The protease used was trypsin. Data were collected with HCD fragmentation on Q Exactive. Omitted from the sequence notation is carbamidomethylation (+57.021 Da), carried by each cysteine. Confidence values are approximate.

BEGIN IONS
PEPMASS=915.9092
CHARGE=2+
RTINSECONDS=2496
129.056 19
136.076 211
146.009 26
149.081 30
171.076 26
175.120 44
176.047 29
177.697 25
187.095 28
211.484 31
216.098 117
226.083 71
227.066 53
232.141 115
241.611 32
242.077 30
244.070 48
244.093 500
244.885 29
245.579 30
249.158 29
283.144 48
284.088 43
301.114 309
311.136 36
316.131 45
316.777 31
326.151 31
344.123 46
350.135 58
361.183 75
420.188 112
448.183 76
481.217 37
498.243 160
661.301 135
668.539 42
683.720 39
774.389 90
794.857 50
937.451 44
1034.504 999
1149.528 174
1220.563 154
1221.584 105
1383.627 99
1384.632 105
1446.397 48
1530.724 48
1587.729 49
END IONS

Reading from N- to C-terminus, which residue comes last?
Arginine, R.

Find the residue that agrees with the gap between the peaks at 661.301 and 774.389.
The gap amounts to 113.088; the matching residue is leucine or isoleucine (L/I) at residue mass 113.084.

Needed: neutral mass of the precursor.
Evaluating 2 × (m/z − 1.00728) gives 1829.804 Da.

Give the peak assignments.
y1 +R at 175.120, y2 +G at 232.141, y3 +E at 361.183, y4 +H at 498.243, y5 +Y at 661.301, y6 +L at 774.389, y7 +Y at 937.451, y8 +P at 1034.504, y9 +D at 1149.528, y10 +A at 1220.563, y11 +Y at 1383.627, y13 +GF at 1587.729, b2 +NE at 244.093, b3 +G at 301.114, b4 +F at 448.183, y4-NH3 at 481.217, b2-H2O at 226.083, b2-NH3 at 227.066, b3-NH3 at 284.088, a2 at 216.098, a4 at 420.188, FY-CO internal at 283.144, FY internal at 311.136, YAD internal at 350.135, immonium Y at 136.076, y11 M+1 at 1384.632

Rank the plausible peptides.
NEGFYADPYLYHEGR
How sure: 0.99
Other possibilities: none found

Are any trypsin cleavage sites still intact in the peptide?
No missed sites.